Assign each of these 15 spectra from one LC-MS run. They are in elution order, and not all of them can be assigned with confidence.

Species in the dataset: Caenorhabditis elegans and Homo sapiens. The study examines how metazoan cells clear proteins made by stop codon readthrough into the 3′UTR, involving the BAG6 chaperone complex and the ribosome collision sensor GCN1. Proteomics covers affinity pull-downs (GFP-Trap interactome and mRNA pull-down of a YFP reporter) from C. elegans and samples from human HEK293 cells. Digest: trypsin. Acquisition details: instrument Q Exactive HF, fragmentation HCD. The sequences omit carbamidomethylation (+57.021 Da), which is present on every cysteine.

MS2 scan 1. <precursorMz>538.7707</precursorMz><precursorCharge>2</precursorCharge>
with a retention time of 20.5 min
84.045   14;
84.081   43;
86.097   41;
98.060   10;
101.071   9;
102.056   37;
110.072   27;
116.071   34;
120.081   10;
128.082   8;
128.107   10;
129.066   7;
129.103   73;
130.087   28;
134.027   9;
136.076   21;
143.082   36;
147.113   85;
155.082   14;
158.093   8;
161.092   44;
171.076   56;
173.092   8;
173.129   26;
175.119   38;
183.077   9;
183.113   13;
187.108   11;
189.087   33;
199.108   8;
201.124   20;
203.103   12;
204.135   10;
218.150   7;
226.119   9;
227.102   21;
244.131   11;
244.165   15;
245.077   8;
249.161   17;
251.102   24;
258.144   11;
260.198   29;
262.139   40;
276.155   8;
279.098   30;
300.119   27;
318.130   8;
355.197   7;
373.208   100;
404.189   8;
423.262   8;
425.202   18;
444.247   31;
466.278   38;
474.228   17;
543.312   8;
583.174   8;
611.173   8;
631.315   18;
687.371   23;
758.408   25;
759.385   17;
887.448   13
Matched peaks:
- Imm-E-H2O, 84.045
- Imm-K-NH3, 84.081
- Imm-E, 102.056
- y1-H2O, 129.103
- y1-NH3, 130.087
- y1, 147.113
- a2, 161.092
- b2-H2O, 171.076
- b2, 189.087
- internal GSV-H2O, 226.119
- internal GSV, 244.131
- y2-H2O, 258.144
- y2, 276.155
- b3-H2O, 300.119
- b3, 318.130
- y3-H2O, 355.197
- y3, 373.208
- y4, 444.247
- y5, 543.312
- y7, 687.371
- y8, 758.408
- y9, 887.448
Ranked matches:
#1 STEAGSVAPEK as its M+1 isotope - 99%
Monoisotopic mass: 1074.5193 Da | Organism: Caenorhabditis elegans | Stretches of unproven order: S1-T2, G5-S6

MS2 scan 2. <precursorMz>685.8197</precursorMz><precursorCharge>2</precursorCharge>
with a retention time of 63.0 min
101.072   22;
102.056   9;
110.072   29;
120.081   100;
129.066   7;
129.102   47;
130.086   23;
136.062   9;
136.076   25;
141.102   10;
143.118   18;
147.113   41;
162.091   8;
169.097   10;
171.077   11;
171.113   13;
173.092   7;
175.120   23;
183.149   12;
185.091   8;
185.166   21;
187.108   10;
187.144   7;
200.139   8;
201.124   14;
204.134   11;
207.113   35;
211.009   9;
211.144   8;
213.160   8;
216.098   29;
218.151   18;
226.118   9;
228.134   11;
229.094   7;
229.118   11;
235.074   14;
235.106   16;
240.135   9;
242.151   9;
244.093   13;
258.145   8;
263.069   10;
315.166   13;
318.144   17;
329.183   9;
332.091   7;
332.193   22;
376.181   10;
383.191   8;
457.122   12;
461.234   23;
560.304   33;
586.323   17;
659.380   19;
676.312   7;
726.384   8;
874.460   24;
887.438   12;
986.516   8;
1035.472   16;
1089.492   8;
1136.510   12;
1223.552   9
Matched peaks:
- Imm-E, 102.056
- Imm-F, 120.081
- y1-H2O, 129.102
- y1-NH3, 130.086
- y1, 147.113
- y2-H2O, 200.139
- y2-NH3, 201.124
- a2, 207.113
- internal EN-CO, 216.098
- y2, 218.151
- internal Q(deam)V, 229.118
- b2, 235.106
- internal EN, 244.093
- y3-NH3, 315.166
- b3-H2O, 318.144
- y3, 332.193
- y4, 461.234
- y5, 560.304
- y6, 659.380
- y9, 1035.472
- y10, 1136.510
- y11, 1223.552
Ranked matches:
#1 FSTCSQ(deam)VVENAK - 95%
Monoisotopic mass: 1369.6184 Da | Precursor mass error: +4.7 ppm | Organism: Caenorhabditis elegans | Stretches of unproven order: C4-Q6

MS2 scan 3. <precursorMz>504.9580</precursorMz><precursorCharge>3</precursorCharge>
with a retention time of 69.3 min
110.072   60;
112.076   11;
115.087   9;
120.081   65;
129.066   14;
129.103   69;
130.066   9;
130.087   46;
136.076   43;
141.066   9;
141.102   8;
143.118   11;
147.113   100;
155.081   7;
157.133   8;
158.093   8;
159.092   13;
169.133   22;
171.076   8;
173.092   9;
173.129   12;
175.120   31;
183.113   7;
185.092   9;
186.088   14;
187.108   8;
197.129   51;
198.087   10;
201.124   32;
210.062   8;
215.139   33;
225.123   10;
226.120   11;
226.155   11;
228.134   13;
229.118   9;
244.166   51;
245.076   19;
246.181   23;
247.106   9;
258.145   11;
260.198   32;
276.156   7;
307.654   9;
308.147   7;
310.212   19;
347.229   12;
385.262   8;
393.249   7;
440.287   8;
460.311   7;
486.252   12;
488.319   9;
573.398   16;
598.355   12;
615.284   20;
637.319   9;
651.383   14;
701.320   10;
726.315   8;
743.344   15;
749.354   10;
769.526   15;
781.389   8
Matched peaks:
- y1-H2O, 129.103
- y1-NH3, 130.087
- y1, 147.113
- b2-H2O, 198.087
- y2, 246.181
- b5++, 308.147
- internal PVL, 310.212
- y3, 347.229
- y7++, 385.262
- y8-H2O++, 440.287
- y4, 460.311
- y5, 573.398
- b5, 615.284
- b6-NH3, 726.315
- b6, 743.344
- y7, 769.526
Ranked matches:
#1 NTRNEQPVLLTVK as its M+1 isotope - 99%
Monoisotopic mass: 1510.8467 Da | Organism: Caenorhabditis elegans | Stretches of unproven order: N1-E5, P7-V8

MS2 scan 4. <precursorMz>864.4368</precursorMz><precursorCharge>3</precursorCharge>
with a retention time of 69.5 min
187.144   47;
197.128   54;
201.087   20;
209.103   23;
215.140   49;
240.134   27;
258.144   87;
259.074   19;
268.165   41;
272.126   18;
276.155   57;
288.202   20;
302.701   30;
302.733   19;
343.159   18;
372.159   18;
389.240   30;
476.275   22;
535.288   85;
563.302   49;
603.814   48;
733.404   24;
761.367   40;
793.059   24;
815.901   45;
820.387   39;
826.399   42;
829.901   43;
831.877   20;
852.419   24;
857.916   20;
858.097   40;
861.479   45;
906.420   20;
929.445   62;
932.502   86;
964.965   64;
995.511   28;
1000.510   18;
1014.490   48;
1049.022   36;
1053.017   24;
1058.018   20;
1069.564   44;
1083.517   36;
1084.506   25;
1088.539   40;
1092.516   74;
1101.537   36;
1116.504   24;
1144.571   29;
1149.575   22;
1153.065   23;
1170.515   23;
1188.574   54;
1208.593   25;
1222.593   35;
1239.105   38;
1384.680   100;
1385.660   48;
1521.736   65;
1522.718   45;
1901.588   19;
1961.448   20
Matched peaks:
- a2, 187.144
- b2-H2O, 197.128
- internal AE, 201.087
- internal HA, 209.103
- b2, 215.140
- y2-H2O, 258.144
- b3-H2O, 268.165
- internal AEA, 272.126
- y2, 276.155
- y3, 389.240
- y4, 476.275
- y10++, 535.288
- y5, 563.302
- y11++, 603.814
- y7, 733.404
- b14++, 761.367
- y15-H2O++, 815.901
- b15++, 829.901
- precursor-H2O+++, 858.097
- y8, 861.479
- b17++, 929.445
- y9, 932.502
- b18++, 964.965
- y18++, 995.511
- b19++, 1014.490
- b20-H2O++, 1049.022
- y19++, 1053.017
- b20++, 1058.018
- y10, 1069.564
- y20++, 1088.539
- b21-H2O++, 1092.516
- b21++, 1101.537
- b22-NH3++, 1149.575
- y21++, 1153.065
- y22++, 1188.574
- b23++, 1222.593
- y23++, 1239.105
- b13, 1384.680
- b14, 1521.736
Ranked matches:
#1 LTAEADANRLEAEHHAQAVSSLEK as its M+1 isotope - 99%
Monoisotopic mass: 2589.2783 Da | Organism: Caenorhabditis elegans | Stretches of unproven order: A7-E13

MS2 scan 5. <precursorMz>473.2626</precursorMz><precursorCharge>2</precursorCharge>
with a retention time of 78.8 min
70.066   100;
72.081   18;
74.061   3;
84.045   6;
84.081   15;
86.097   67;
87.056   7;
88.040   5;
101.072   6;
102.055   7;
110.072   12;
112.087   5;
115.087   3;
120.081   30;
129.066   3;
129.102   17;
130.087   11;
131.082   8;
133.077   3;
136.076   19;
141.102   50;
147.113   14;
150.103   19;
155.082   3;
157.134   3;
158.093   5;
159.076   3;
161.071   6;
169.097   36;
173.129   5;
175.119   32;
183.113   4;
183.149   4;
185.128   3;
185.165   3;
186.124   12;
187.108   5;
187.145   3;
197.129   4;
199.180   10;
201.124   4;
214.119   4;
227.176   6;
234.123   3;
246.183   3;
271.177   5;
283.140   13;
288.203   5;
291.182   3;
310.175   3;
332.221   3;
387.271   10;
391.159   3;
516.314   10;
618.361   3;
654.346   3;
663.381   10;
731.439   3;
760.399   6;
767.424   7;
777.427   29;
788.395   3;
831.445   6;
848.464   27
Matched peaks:
- Imm-P, 70.066
- Imm-V, 72.081
- Imm-E-H2O, 84.045
- Imm-L/I, 86.097
- Imm-N, 87.056
- Imm-E, 102.055
- Imm-R-NH3, 112.087
- Imm-F, 120.081
- a2, 141.102
- y1-NH3, 158.093
- b2, 169.097
- y1, 175.119
- y2-NH3, 271.177
- b3, 283.140
- y2, 288.203
- y3, 387.271
- internal NFE, 391.159
- y4, 516.314
- y5, 663.381
- y6-NH3, 760.399
- y6, 777.427
- y7, 848.464
Ranked matches:
#1 PANFEVLR - 99%
Monoisotopic mass: 944.5080 Da | Precursor mass error: +2.8 ppm | Organism: Caenorhabditis elegans | Stretches of unproven order: none

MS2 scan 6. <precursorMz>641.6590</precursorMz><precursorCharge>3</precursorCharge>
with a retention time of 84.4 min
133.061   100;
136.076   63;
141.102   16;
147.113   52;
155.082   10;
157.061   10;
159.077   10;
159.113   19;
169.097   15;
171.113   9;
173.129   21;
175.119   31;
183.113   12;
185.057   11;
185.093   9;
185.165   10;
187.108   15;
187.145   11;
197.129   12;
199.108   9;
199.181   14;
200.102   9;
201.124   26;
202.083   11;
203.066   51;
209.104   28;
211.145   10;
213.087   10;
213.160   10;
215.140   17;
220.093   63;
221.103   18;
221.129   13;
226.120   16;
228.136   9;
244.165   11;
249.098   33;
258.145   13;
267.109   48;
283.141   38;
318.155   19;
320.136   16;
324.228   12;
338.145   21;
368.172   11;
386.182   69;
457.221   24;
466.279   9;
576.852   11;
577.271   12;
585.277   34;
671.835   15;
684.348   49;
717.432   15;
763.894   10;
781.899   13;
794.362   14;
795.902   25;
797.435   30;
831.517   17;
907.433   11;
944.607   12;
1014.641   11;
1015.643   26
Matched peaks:
- y1, 133.061
- y2-H2O, 202.083
- y2-NH3, 203.066
- y2, 220.093
- a2, 221.129
- internal PGQ, 283.141
- b3-H2O, 368.172
- b3, 386.182
- b4, 457.221
- b5, 585.277
- b6, 684.348
- b14++, 795.902
- b7, 797.435
Ranked matches:
#1 TFHAQVIIM(ox)NHPGQISN - 50%
#2 TFHAQVIIMNHP(ox)GQISN - 45%
The peaks do not settle the modification site.
Organism: Caenorhabditis elegans

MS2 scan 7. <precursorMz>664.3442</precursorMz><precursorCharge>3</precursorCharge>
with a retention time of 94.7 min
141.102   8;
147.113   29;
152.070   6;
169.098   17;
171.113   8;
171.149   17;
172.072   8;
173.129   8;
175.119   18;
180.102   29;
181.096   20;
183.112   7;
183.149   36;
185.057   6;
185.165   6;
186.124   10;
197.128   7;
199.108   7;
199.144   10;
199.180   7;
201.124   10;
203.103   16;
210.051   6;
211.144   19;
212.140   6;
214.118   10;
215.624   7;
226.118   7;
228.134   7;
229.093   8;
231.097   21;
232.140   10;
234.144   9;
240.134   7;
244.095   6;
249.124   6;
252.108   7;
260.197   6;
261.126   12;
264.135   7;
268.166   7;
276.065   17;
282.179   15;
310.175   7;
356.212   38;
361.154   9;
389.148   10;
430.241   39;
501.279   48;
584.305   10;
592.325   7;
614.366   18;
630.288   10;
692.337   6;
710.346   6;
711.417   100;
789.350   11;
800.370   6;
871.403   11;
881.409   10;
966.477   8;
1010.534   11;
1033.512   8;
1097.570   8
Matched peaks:
- internal GGG, 172.072
- y1, 175.119
- internal GGV, 214.118
- y4++, 215.624
- internal GAP, 226.118
- internal IGG, 228.134
- internal GGGG, 229.093
- y2, 232.140
- internal APL, 282.179
- y7++, 356.212
- y4, 430.241
- y5, 501.279
- y6, 614.366
- b9-H2O, 692.337
- b9, 710.346
- y7, 711.417
- b12, 881.409
- y12, 1010.534
Ranked matches:
#1 GGSGGPPSIGGGVGGGGAPLAPTGR as its M+1 isotope - 90%
Monoisotopic mass: 1989.0028 Da | Organism: Caenorhabditis elegans | Stretches of unproven order: G1-I9, G14-A18, P22-T23

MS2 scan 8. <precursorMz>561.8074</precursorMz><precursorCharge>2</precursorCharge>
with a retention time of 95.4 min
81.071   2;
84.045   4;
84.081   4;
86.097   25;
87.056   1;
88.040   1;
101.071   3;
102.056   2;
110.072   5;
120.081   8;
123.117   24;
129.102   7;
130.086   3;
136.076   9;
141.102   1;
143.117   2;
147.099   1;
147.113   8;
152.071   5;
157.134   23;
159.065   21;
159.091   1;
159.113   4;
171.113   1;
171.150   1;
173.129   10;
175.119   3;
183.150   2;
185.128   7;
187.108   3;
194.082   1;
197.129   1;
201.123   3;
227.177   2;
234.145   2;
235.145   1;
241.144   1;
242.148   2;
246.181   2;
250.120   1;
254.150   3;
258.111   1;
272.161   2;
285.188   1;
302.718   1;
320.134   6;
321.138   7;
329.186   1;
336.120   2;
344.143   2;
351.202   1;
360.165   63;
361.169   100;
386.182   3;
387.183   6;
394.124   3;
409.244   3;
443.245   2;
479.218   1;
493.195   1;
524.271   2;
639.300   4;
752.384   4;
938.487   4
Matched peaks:
- Imm-K-NH3, 84.081
- Imm-L/I, 86.097
- Imm-D, 88.040
- y1-H2O, 129.102
- y1-NH3, 130.086
- Imm-Y, 136.076
- y1, 147.113
- a2, 157.134
- b2, 185.128
- y2, 246.181
- b3-H2O, 254.150
- b3, 272.161
- internal LN(deam)D, 344.143
- internal N(deam)DY, 394.124
- y3, 409.244
- internal N(deam)DYV, 493.195
- y4, 524.271
- y5, 639.300
- y6, 752.384
- y8, 938.487
Ranked matches:
#1 AISVLN(deam)DYVK - 98%
Monoisotopic mass: 1121.5968 Da | Precursor mass error: +3.0 ppm | Organism: Caenorhabditis elegans | Stretches of unproven order: A1-I2

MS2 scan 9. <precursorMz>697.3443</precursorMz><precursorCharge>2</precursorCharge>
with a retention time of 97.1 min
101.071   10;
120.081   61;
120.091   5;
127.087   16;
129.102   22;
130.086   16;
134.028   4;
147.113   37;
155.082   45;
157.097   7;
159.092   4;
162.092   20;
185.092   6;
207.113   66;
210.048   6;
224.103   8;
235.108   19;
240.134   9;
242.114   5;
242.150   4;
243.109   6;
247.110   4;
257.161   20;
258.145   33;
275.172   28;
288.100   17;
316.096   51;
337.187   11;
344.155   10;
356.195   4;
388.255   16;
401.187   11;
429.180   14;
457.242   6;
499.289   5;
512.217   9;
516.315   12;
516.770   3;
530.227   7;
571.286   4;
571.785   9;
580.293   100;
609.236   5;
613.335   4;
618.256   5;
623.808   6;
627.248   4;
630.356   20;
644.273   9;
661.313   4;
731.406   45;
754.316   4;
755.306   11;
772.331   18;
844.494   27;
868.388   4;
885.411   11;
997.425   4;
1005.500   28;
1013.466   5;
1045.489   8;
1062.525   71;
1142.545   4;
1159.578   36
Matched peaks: nothing assigned
Ranked matches: no peptide assigned

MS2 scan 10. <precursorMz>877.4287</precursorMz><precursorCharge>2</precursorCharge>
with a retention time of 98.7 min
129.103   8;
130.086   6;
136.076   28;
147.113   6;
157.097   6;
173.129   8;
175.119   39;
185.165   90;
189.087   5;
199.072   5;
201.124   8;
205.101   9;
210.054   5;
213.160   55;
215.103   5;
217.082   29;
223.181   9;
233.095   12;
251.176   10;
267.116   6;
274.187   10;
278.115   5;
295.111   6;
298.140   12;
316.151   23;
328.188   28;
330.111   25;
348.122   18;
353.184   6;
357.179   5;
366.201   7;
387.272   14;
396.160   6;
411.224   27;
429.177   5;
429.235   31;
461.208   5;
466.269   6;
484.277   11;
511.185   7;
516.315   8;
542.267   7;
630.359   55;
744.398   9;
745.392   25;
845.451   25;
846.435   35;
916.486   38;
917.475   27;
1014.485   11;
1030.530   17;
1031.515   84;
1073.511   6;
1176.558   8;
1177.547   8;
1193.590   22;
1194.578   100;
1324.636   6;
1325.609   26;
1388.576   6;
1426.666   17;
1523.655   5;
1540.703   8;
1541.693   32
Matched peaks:
- Imm-Y, 136.076
- y1, 175.119
- a2, 185.165
- internal DT-CO, 189.087
- internal DT-H2O, 199.072
- internal TM-CO, 205.101
- b2, 213.160
- internal VD, 215.103
- internal DT, 217.082
- internal TM, 233.095
- internal MY-CO, 267.116
- y2, 274.187
- internal YN, 278.115
- internal MY, 295.111
- internal VDT-H2O, 298.140
- internal VDT, 316.151
- b3, 328.188
- internal DTM-H2O, 330.111
- internal DTM, 348.122
- internal NEL, 357.179
- y3, 387.272
- internal TMY, 396.160
- b4-H2O, 411.224
- b4, 429.235
- internal DTMY, 511.185
- y4, 516.315
- b5-H2O, 542.267
- y5, 630.359
- y6, 745.392
- y7, 846.435
- y8, 917.475
- y9-NH3, 1014.485
- y9, 1031.515
- y10-H2O, 1176.558
- y10-NH3, 1177.547
- y10, 1194.578
- y11, 1325.609
- y12, 1426.666
- y13, 1541.693
Ranked matches:
#1 IVDTMYNATN(deam)NELVR - 90%
#2 IVDTMYN(deam)ATNNELVR - 5%
The peaks do not settle the modification site.
Monoisotopic mass: 1752.8353 Da | Precursor mass error: +4.3 ppm | Organism: Caenorhabditis elegans | Stretches of unproven order: I1-V2

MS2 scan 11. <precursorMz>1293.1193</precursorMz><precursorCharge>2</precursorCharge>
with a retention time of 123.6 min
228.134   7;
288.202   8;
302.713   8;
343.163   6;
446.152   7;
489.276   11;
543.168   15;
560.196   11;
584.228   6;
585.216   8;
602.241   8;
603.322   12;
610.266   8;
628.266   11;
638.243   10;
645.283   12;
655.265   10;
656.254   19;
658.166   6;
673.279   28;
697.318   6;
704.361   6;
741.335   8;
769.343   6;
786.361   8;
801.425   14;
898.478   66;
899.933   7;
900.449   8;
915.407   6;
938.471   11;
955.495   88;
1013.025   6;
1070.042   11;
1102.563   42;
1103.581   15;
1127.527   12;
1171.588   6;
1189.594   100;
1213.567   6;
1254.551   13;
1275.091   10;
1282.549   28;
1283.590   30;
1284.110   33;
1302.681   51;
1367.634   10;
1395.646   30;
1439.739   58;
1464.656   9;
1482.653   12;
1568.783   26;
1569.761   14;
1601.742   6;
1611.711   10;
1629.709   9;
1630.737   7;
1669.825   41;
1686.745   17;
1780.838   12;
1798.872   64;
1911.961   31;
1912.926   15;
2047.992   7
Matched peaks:
- internal NL, 228.134
- y2, 288.202
- internal DNL, 343.163
- b5, 446.152
- y4, 489.276
- b6-NH3, 543.168
- b6, 560.196
- y5, 603.322
- a7, 645.283
- b7-H2O, 655.265
- b7-NH3, 656.254
- b7, 673.279
- y6, 704.361
- b8-NH3, 769.343
- b8, 786.361
- y7, 801.425
- y8, 898.478
- y16++, 899.933
- b9, 915.407
- y9-NH3, 938.471
- y9, 955.495
- y18++, 1013.025
- y19++, 1070.042
- y10, 1102.563
- y11-H2O, 1171.588
- y11, 1189.594
- y22++, 1213.567
- a12, 1254.551
- b12, 1282.549
- precursor-NH3++, 1284.110
- y12, 1302.681
- b13, 1395.646
- y13, 1439.739
- b14-H2O, 1464.656
- b14, 1482.653
- y14, 1568.783
- b15-H2O, 1611.711
- y15, 1669.825
- b16, 1686.745
- y16-H2O, 1780.838
- y16, 1798.872
- y17, 1911.961
Ranked matches:
#1 ASGDDNLIETEHLSFGPPTNSNIR as its M+1 isotope - 99%
Monoisotopic mass: 2583.2201 Da | Organism: Caenorhabditis elegans | Stretches of unproven order: A1-S2, G3-D5, S21-N22, I23-R24

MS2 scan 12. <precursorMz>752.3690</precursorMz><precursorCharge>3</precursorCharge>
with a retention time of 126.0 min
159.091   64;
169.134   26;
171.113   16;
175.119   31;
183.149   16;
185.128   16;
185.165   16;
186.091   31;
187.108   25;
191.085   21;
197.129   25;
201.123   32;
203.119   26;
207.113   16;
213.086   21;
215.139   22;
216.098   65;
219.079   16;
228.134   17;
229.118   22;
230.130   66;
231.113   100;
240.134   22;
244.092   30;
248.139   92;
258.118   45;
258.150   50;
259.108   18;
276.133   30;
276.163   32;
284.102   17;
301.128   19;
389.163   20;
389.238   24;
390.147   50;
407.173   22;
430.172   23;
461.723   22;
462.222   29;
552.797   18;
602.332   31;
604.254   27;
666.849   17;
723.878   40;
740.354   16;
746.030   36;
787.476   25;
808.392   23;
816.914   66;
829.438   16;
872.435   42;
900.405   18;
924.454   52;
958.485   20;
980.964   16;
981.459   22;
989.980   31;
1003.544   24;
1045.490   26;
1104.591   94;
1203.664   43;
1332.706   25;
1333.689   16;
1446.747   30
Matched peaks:
- Imm-W, 159.091
- internal MS-CO, 191.085
- internal VT, 201.123
- internal SQ, 216.098
- internal MS, 219.079
- internal EV, 229.118
- internal NE, 244.092
- a2, 248.139
- b2-NH3, 259.108
- b2, 276.133
- internal WN, 301.128
- b3-H2O, 389.163
- y3, 389.238
- b3-NH3, 390.147
- b3, 407.173
- internal WNE, 430.172
- y9++, 552.797
- y10++, 602.332
- b5-H2O, 604.254
- y11++, 666.849
- y12++, 723.878
- precursor-H2O+++, 746.030
- y6, 787.476
- y13-NH3++, 808.392
- y13++, 816.914
- y14-NH3++, 872.435
- y15++, 924.454
- b16-H2O++, 980.964
- b16-NH3++, 981.459
- b16++, 989.980
- y8, 1003.544
- b17-H2O++, 1045.490
- y9, 1104.591
- y10, 1203.664
- y11, 1332.706
- y12, 1446.747
Ranked matches:
#1 QFMSQWNEVTTDRELLEK as its M+1 isotope - 99%
Monoisotopic mass: 2253.0736 Da | Organism: Caenorhabditis elegans | Stretches of unproven order: Q1-F2, S4-Q5, T11-D12, R13-L15, E17-K18

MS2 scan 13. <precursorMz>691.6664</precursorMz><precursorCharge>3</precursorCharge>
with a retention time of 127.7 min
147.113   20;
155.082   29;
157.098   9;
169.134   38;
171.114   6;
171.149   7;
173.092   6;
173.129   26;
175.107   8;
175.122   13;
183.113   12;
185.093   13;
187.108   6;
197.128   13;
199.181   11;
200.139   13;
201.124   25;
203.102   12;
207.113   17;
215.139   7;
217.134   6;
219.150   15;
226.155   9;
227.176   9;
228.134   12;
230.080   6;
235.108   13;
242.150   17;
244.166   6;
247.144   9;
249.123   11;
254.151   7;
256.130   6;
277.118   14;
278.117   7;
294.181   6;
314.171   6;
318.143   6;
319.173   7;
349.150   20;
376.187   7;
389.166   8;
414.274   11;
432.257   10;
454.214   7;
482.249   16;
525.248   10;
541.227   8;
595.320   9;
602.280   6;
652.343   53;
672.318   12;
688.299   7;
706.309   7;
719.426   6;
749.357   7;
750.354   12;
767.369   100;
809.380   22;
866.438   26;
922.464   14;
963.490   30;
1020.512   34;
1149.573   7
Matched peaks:
- internal GP, 155.082
- internal PV-CO, 169.134
- internal LG, 171.114
- internal TA, 173.092
- internal SL-CO, 173.129
- a2, 175.107
- internal SL-H2O, 183.113
- b2-H2O, 185.093
- internal PV, 197.128
- internal SL, 201.124
- b2, 203.102
- internal TF, 249.123
- internal GPV, 254.151
- b3-H2O, 256.130
- internal FE, 277.118
- y3, 319.173
- b4, 389.166
- y4, 432.257
- y9++, 482.249
- y5, 595.320
- y6, 652.343
- b7-H2O, 706.309
- y7-H2O, 749.357
- y7, 767.369
- y8, 866.438
- y9, 963.490
- y10, 1020.512
Ranked matches:
#1 TTADSTFESLGPVN(deam)GYLSGR - 99%
Monoisotopic mass: 2071.9698 Da | Precursor mass error: +3.6 ppm | Stretches of unproven order: A3-D4, S5-L10, S18-R20

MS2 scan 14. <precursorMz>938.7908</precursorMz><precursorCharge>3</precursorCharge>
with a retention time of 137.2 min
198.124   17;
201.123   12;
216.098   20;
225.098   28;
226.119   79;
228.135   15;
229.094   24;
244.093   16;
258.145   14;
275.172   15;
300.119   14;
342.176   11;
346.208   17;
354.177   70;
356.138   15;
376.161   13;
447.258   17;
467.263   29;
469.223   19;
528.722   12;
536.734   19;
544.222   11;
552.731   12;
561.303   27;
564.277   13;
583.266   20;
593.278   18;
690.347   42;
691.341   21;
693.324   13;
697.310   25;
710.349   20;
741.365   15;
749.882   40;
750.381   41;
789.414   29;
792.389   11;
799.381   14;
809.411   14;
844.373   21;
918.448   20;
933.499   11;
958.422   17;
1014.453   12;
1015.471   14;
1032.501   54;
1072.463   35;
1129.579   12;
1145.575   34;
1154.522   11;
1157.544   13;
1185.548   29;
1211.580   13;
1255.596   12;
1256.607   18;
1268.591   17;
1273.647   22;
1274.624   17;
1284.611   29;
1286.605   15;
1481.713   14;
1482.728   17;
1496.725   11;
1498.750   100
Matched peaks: nothing assigned
Ranked matches: no confident match

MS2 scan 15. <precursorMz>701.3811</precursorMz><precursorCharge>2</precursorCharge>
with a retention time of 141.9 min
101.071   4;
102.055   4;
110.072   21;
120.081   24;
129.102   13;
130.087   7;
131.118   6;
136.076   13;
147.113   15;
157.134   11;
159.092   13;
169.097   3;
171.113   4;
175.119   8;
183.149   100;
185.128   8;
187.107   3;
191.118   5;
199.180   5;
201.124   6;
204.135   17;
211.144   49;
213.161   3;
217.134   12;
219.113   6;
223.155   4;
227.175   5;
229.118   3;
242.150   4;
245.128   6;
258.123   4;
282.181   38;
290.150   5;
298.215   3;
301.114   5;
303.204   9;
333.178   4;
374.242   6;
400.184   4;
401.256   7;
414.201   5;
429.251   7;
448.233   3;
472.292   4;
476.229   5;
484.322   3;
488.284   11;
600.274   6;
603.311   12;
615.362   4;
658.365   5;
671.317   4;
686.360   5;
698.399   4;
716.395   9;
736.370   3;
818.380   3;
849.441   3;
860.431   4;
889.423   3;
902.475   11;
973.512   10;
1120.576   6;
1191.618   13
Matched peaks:
- Imm-F, 120.081
- y1-H2O, 129.102
- y1-NH3, 130.087
- y1, 147.113
- internal IA-CO, 157.134
- Imm-W, 159.092
- internal AV, 171.113
- a2, 183.149
- internal IA, 185.128
- y2-NH3, 187.107
- internal AF-CO, 191.118
- internal ID-CO, 201.124
- y2, 204.135
- b2, 211.144
- internal AF, 219.113
- internal ID, 229.118
- internal AW, 258.123
- b3, 282.181
- internal AFA, 290.150
- internal DNA, 301.114
- y3, 303.204
- y4, 374.242
- internal DNAV, 400.184
- a4, 401.256
- internal IDNA, 414.201
- b4, 429.251
- internal AFAW, 476.229
- y5, 488.284
- y6, 603.311
- b6, 686.360
- y7, 716.395
- y8, 902.475
- y9, 973.512
- y10, 1120.576
- y11, 1191.618
Ranked matches:
#1 PIAFAWIDNAVGK - 99%
Monoisotopic mass: 1400.7452 Da | Precursor mass error: +1.7 ppm | Organism: Caenorhabditis elegans | Stretches of unproven order: P1-I2